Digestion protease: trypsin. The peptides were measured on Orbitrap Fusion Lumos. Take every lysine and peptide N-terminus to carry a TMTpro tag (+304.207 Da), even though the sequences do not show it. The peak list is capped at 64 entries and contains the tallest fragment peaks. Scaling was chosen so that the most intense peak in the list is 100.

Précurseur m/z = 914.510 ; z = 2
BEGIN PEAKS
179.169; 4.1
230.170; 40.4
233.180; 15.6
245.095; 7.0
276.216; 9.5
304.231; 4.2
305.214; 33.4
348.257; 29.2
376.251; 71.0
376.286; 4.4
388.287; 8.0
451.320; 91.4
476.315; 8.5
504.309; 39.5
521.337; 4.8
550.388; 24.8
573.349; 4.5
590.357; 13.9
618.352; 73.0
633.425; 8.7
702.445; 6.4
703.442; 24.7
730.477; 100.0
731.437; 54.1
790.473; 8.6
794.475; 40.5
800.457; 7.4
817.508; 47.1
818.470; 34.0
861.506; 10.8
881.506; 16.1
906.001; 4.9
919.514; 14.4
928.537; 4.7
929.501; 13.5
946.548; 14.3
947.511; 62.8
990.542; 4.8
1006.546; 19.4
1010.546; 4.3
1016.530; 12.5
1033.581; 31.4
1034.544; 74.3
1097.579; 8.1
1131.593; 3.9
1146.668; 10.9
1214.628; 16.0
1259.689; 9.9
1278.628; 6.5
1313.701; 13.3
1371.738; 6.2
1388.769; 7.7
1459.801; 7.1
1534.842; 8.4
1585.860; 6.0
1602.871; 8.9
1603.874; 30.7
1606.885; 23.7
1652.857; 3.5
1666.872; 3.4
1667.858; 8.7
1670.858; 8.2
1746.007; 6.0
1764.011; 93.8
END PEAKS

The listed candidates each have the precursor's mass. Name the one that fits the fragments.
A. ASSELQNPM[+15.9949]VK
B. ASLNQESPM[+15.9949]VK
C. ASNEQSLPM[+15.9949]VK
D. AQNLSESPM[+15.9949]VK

D
Matches (b and y ions) = 7 for A, 11 for B, 7 for C and 15 for D.

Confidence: 85%
Lower-ranked matches: AQNLSESP[+15.9949]MVK (prob. 10%)
Ion assignments (top candidate): 245.10 is int PM[+15.9949]; 305.21 is cleaved tag; 348.26 is a1+; 376.25 is b1+; 451.32 is y1+; 476.32 is a2+; 504.31 is b2+; 550.39 is y2+; 590.36 is a3+; 618.35 is b3+; 633.43 is y3-CH4SO+; 703.44 is a4+; 730.48 is y4-CH4SO+; 731.44 is b4+; 790.47 is a5+; 794.48 is y4+; 800.46 is b5-H2O+; 817.51 is y5-CH4SO+; 818.47 is b5+; 881.51 is y5+; 906.00 is precursor-NH3++; 919.51 is a6+; 929.50 is b6-H2O+; 946.55 is y6-CH4SO+; 947.51 is b6+; 1006.55 is a7+; 1010.55 is y6+; 1016.53 is b7-H2O+; 1033.58 is y7-CH4SO+; 1034.54 is b7+; 1097.58 is y7+; 1131.59 is b8+; 1146.67 is y8-CH4SO+; 1214.63 is b9-CH4SO+; 1278.63 is b9+; 1313.70 is b10-CH4SO+; 1388.77 is y10-CH4SO+